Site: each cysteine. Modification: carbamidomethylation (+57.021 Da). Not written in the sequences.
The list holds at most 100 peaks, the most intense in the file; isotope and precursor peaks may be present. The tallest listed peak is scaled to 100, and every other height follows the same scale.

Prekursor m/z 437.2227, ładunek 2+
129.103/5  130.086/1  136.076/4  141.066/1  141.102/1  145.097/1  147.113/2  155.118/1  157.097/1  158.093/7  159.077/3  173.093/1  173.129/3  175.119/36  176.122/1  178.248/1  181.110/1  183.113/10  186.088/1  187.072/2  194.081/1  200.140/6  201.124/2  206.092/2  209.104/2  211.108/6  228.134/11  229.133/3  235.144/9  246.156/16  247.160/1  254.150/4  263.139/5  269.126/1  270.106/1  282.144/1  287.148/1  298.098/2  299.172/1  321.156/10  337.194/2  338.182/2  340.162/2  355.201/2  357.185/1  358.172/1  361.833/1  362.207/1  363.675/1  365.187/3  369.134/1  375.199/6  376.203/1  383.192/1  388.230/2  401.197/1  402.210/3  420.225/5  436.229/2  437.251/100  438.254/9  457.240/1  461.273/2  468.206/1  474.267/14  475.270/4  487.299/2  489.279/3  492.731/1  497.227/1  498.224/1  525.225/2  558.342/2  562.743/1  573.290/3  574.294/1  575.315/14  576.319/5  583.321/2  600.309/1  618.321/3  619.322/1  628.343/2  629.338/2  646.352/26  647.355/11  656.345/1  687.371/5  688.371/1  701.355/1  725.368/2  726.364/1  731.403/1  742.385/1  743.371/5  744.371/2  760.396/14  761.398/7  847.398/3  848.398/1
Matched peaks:
175.119 → y1
246.156 → y2
388.230 → y4
487.299 → y5
558.342 → y6
187.072 → b2
158.093 → y1-NH3
468.206 → b5-H2O
159.077 → a2
176.122 → y1 iso1
247.160 → y2 iso1
Likeliest peptide: DAEAVAAAR
Probability correct: 0.90
Formula: C35H60N12O14 | Monoisotopic mass: 872.4352 Da | Explained intensity: 16% | Cleavages seen: 6 of 8 | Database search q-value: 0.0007
Probably mixed in: LNATVEAR, 2+, precursor 437.24. Ions: b2 228.134, b3 299.172, y3 375.199, y4 474.267, y5 575.315, y6 646.352, y7 760.396

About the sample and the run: The sample was sourced from Moorella thermoacetica ATCC 39073. Enzyme used for proteolysis: trypsin. Mass spectrometer: Orbitrap Fusion Lumos. Fragmentation method: HCD.